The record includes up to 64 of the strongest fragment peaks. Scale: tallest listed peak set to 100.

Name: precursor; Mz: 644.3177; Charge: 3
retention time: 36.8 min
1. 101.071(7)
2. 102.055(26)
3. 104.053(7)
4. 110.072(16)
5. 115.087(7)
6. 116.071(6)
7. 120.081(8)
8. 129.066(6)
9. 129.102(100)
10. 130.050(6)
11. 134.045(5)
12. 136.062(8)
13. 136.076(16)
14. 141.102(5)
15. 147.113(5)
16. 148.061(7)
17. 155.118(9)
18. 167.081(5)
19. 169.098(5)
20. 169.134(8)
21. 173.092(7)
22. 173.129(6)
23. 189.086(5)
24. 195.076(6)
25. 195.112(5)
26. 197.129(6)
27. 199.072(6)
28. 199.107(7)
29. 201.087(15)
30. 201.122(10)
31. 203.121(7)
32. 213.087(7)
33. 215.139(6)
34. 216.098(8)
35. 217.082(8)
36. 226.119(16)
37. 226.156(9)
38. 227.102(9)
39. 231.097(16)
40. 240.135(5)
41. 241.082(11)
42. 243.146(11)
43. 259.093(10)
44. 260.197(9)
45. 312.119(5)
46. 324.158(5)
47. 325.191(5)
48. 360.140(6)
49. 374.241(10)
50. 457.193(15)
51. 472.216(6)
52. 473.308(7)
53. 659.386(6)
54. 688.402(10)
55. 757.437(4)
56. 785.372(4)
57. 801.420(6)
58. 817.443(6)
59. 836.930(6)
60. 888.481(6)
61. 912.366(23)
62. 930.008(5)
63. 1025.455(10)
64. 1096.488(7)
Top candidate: EEAEERADIAESQVNKL
Certainty: firm, 99%
Chemical formula: C79H131N23O33
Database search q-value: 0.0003
Measured neutral mass: 1929.931 Da
Fragment annotation:
101.071  imm Q
102.055  a1
231.097  a2
241.082  b2-H2O
259.093  b2
260.197  y2
312.119  b3-H2O
374.241  y3
472.216  ERAD internal
473.308  y4
688.402  y6
801.420  y14 2+
817.443  y7
836.930  y15 2+
888.481  y8
912.366  b8-H2O
1025.455  b9-H2O
1096.488  b10-H2O

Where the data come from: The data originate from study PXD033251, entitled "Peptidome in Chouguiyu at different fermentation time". In terms of species, the sample is from Siniperca chuatsi. The sample: material: fermented fish (Chouguiyu); treatment: spontaneous fermentation; time: 8 days fermentation; extract: peptide extract (0.01 M HCl, ethanol deproteinised). Protease digestion: not performed. Instrument: Q Exactive HF (fragmentation by HCD).